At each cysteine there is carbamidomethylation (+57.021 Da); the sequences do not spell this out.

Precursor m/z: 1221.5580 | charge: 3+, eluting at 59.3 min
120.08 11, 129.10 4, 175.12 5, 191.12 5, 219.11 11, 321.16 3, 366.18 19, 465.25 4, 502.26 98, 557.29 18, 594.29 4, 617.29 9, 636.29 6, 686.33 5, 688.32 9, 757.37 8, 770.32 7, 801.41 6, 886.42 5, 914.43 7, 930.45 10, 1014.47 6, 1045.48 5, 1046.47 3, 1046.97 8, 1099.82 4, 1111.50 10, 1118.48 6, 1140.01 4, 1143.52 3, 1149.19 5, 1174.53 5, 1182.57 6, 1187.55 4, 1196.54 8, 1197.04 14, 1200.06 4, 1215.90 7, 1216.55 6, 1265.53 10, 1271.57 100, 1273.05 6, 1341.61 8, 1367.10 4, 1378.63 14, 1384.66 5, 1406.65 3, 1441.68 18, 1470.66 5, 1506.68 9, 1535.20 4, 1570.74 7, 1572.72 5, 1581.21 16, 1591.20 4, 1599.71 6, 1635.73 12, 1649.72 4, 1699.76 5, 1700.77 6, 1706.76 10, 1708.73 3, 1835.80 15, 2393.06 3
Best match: AFFVEEEEHFLQEAEKEEGLPEDELADPTER
Confidence: firm, 99%
Modified residues: none | Chemical formula: C161H236N38O60 | Theoretical neutral mass: 3661.6584 Da | Precursor error: -1.7 ppm | Bond coverage: 26 of 30 | Source protein: E3 ubiquitin-protein ligase RNF187 (RNF187, Q5TA31) | Taxon: Homo sapiens | Residues whose order the peaks leave open: A1-F2, P28-E30
Labelled peaks:
- imm. F, 120.08
- y1, 175.12
- a2, 191.12
- b2, 219.11
- b3, 366.18
- b4, 465.25
- y4, 502.26
- b5, 594.29
- y5, 617.29
- y11++, 636.29
- y6, 688.32
- y7, 801.41
- y16++, 914.43
- y8, 930.45
- y18++, 1014.47
- y9, 1045.48
- b17++, 1046.97
- b18++, 1111.50
- b9, 1118.48
- b19++, 1140.01
- y10, 1174.53
- b20-H2O++, 1187.55
- b20++, 1196.54
- b20++ iso1, 1197.04
- prec-NH3+++, 1215.90
- b10, 1265.53
- y11, 1271.57
- y23++, 1341.61
- b23++, 1367.10
- b11, 1378.63
- y12, 1384.66
- y13, 1441.68
- y25++, 1470.66
- b12, 1506.68
- y26++, 1535.20
- y14, 1570.74
- b27++, 1581.21
- y27-NH3++, 1591.20
- y27++, 1599.71
- b13, 1635.73
- y15, 1699.76
- y15 iso1, 1700.77
- b14, 1706.76
- b15, 1835.80

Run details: Species of origin: Homo sapiens. The proteins had been digested by trypsin. Fragmentation by HCD.